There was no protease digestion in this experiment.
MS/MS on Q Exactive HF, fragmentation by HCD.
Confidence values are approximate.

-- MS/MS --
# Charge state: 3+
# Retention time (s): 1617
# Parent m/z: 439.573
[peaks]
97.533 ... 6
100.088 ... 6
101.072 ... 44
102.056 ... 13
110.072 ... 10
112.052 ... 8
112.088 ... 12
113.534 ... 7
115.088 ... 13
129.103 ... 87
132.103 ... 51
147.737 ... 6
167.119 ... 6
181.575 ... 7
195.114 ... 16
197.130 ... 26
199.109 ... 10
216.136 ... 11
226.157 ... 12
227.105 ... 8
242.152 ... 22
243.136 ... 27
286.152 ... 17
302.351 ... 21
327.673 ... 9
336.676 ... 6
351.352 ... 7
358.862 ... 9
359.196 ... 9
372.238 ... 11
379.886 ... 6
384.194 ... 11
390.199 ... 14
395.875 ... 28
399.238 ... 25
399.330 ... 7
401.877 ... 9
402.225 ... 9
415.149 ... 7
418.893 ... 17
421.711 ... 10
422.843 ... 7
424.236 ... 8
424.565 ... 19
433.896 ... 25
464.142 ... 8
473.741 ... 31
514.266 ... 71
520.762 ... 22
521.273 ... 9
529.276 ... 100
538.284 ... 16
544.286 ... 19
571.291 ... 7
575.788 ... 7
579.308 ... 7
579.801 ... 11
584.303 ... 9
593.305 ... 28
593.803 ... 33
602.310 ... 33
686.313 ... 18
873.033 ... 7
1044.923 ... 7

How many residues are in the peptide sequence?
The peptide has 11 residues.

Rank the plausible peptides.
RELDGDRSKQL 99%

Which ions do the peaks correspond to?
529.28 b9++; 514.27 b4; 132.10 y1; 101.07 Imm-Q; 593.80 b10++ 13C; 593.31 b10++; 243.14 y2-NH3; 399.24 b3; 433.90 prec-NH3+++; 242.15 y2-H2O; 520.76 b9-NH3++; 686.31 b6; 286.15 b2; 102.06 Imm-E; 112.09 Imm-R-NH3; 372.24 int RSK; 421.71 b7++; 402.23 y7++; 584.30 b10-H2O++; 571.29 b5

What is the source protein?
Kinesin-like protein KIF18B (KIF18B, Q86Y91), residues 497 to 507.

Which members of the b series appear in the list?
b2, b3, b4, b5, b6, b7, b9 and b10.

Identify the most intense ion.
m/z: 529.276 | Ion: b9++ | Description: the first 9 residues (RELDGDRSK), charge 2+